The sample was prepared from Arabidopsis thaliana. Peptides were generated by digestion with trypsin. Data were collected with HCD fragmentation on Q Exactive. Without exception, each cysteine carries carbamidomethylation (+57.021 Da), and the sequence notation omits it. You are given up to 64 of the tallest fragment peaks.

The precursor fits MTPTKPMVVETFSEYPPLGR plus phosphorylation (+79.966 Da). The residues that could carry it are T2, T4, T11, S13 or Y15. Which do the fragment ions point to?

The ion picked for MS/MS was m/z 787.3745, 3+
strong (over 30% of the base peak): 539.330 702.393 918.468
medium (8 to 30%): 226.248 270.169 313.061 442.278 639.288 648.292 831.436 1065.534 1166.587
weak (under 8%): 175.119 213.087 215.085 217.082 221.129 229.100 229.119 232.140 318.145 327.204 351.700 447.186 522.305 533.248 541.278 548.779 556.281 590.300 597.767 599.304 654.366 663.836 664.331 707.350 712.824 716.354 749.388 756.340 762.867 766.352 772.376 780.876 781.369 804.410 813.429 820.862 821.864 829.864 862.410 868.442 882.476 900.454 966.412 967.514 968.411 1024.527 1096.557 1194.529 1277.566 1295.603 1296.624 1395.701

With the modification at T2, the peptide reads MT(ph)PTKPMVVETFSEYPPLGR. Agreement with b2 at 313.061 and y18^2 at 1024.527 is found for T2 but not for T4. Putting the modification on T2 matches b2 at 313.061, b8 at 966.412 and y10 at 1166.587; putting it on T11 does not. The modification must be on T2, not on S13, to fit b11^2 at 648.292, y8 at 918.468 and y9 at 1065.534.

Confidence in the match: 0.98
Ion assignments: 175.119 is y1 | 215.085 is b2-H3PO4 | 217.082 is int SE | 229.100 is int PM | 229.119 is int VE | 232.140 is y2 | 270.169 is y5^2 | 313.061 is b2 | 327.204 is int PTK | 351.700 is y6^2 | 442.278 is y4 | 522.305 is y5-NH3 | 533.248 is b9^2 | 539.330 is y5 | 541.278 is b5-H3PO4 | 548.779 is b10-H3PO4^2 | 556.281 is int PMVVE | 597.767 is b10^2 | 599.304 is b11-H3PO4^2 | 639.288 is b11-H2O^2 | 648.292 is b11^2 | 654.366 is int PTKPMV | 702.393 is y6 | 712.824 is b12-H2O^2 | 716.354 is b13-H3PO4^2 | 756.340 is b13-H2O^2 | 780.876 is b14-H3PO4^2 | 781.369 is prec-H2O^3 | 813.429 is y7-H2O | 820.862 is b14-H2O^2 | 829.864 is b14^2 | 831.436 is y7 | 862.410 is b15-H3PO4^2 | 868.442 is b8-H3PO4 | 900.454 is y8-H2O | 918.468 is y8 | 966.412 is b8 | 967.514 is b9-H3PO4 | 1024.527 is y18^2 | 1065.534 is y9 | 1096.557 is b10-H3PO4 | 1166.587 is y10 | 1194.529 is b10 | 1277.566 is b11-H2O